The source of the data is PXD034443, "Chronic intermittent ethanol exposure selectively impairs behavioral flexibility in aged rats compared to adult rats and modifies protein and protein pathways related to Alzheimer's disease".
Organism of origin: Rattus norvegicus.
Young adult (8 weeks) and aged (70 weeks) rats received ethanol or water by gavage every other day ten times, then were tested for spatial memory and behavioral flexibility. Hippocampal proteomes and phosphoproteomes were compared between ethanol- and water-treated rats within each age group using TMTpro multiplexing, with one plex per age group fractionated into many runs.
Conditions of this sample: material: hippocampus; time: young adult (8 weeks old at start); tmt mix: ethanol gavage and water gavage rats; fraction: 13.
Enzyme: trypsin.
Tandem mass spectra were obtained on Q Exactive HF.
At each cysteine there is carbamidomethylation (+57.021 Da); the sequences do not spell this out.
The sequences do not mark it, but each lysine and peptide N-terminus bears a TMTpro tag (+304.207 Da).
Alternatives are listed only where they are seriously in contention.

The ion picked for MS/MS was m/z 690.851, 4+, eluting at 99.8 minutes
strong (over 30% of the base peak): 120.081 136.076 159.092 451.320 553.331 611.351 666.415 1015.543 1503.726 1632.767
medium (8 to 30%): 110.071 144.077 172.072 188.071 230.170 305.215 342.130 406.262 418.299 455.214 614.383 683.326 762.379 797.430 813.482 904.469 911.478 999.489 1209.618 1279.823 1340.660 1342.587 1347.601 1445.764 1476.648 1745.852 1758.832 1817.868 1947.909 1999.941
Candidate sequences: not identified
Measured neutral mass: 2759.375 Da